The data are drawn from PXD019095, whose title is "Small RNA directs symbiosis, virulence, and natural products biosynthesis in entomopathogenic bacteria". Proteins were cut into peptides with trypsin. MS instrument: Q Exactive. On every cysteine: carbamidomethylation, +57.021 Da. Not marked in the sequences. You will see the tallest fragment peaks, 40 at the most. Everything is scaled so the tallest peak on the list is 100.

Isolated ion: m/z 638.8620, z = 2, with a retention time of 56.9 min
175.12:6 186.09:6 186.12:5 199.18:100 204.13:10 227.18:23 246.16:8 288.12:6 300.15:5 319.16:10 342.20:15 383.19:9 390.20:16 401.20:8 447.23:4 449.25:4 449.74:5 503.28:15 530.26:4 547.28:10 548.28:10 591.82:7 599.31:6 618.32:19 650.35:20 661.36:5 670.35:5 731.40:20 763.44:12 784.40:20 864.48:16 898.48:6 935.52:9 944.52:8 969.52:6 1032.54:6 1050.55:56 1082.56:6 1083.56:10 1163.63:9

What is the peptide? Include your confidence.
IIDATLFLADGK (99%)

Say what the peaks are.
204.13 y(2); 319.16 y(3); 390.20 y(4); 503.28 y(5); 650.35 y(6); 763.44 y(7); 864.48 y(8); 935.52 y(9); 1050.55 y(10); 1163.63 y(11); 227.18 b(2); 342.20 b(3); 186.12 y(2)-H2O; 1032.54 y(10)-H2O; 199.18 a(2); 288.12 DAT internal; 300.15 IDA internal; 401.20 IDAT internal; 447.23 FLAD internal
Probably co-isolated: RAELEANLANVLATAEAR, charge 3, m/z 638.01; its peaks: 175.12 y(1); 246.16 y(2); 547.28 y(5); 599.31 b(5); 618.32 y(6); 670.35 b(6); 731.40 y(7); 784.40 b(7); 944.52 y(9); 1082.56 b(10)